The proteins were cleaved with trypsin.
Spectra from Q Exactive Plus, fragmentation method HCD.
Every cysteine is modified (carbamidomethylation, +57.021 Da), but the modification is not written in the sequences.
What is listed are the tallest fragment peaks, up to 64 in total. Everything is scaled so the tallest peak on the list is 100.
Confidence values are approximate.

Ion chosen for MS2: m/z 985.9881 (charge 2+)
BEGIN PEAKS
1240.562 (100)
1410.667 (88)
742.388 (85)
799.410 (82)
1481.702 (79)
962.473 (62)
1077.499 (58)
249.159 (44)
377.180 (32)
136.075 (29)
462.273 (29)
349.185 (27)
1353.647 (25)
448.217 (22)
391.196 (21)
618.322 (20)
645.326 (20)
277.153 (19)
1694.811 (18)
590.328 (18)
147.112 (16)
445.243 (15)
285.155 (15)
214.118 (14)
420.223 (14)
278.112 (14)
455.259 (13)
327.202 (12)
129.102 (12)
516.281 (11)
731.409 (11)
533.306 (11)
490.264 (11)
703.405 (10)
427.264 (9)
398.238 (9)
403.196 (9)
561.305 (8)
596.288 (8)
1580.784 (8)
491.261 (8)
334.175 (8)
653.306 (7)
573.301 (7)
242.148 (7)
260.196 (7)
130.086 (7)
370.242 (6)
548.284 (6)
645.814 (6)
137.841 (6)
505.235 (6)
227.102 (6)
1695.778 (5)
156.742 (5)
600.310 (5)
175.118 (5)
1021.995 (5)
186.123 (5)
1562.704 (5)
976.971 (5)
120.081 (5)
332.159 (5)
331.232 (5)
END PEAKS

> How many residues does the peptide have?
Length: 19 residues.

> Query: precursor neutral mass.
The expression (m/z − 1.00728) × 2 evaluates to 1969.962 Da.

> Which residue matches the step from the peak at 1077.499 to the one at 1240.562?
A gap of 163.063 fits tyrosine (Y), residue mass 163.063.

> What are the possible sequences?
IYGGVAGLYDYGPPGCAIK (prob. 0.99)

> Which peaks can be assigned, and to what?
y1-H2O 129.102
y1-NH3 130.086
Y immonium 136.075
y1 147.112
GGV internal 214.118
AGL internal 242.148
a2 249.159
y2 260.196
b2 277.153
YGG internal 278.112
GGVA internal 285.155
y3 331.232
b3 334.175
YGGV internal 377.180
b4 391.196
a5 462.273
b5 490.264
y4 491.261
a6 533.306
y5 548.284
b6 561.305
a7 590.328
PPGCAI internal 596.288
b7-H2O 600.310
b7 618.322
b8 731.409
y7 742.388
y8 799.410
y9 962.473
precursor-H2O++ 976.971
y10 1077.499
y11 1240.562
y12 1353.647
y13 1410.667
y14 1481.702
y15 1580.784
y17 1694.811

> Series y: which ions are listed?
y1, y2, y3, y4, y5, y7, y8, y9, y10, y11, y12, y13, y14, y15 and y17.